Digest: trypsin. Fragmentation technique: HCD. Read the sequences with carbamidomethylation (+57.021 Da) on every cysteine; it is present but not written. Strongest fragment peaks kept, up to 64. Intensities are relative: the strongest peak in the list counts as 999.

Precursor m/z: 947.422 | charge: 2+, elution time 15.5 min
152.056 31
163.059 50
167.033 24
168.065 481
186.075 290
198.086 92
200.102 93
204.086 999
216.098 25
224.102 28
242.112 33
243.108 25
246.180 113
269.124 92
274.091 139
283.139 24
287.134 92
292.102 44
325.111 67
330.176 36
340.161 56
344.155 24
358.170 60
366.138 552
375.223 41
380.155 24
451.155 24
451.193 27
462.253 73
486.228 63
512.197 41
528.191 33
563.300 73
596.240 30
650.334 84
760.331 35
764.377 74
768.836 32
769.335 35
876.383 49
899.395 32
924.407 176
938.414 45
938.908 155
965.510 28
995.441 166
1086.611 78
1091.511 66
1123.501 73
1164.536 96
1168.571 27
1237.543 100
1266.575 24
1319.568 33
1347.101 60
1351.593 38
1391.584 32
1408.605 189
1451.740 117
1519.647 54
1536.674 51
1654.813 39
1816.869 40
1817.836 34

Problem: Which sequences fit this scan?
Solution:
- AAGSAQGNNQACNSTSEVK (99%)

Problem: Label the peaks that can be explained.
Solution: 1408.605 (y(13)), 924.407 (y(8)), 995.441 (y(9)), 938.908 (precursor-NH3++), 246.180 (y(2)), 1237.543 (y(11)), 200.102 (b(3)), 198.086 (int. AGS-H2O), 287.134 (b(4)), 269.124 (b(4)-H2O), 650.334 (y(6)), 764.377 (y(7)), 563.300 (y(5)), 462.253 (y(4)), 1123.501 (y(10)), 486.228 (b(6)), 358.170 (b(5)), 340.161 (b(5)-H2O), 1536.674 (y(14)), 876.383 (y(17)++), 938.414 (precursor-H2O++), 375.223 (y(3)), 1351.593 (y(12)), 330.176 (a(5)), 769.335 (y(14)++ iso1), 899.395 (b(10)), 768.836 (y(14)++), 1391.584 (y(13)-NH3), 216.098 (int. AGS), 344.155 (int. GSAQ)

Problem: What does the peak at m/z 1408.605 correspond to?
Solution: mz=1408.605; ion=y(13); description=the last 13 residues (GNNQACNSTSEVK), charge 1+

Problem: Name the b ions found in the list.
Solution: b3, b4, b5, b6 and b10.

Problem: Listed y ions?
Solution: y2, y3, y4, y5, y6, y7, y8, y9, y10, y11, y12, y13, y14 and y17.

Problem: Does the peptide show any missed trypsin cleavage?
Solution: It has none.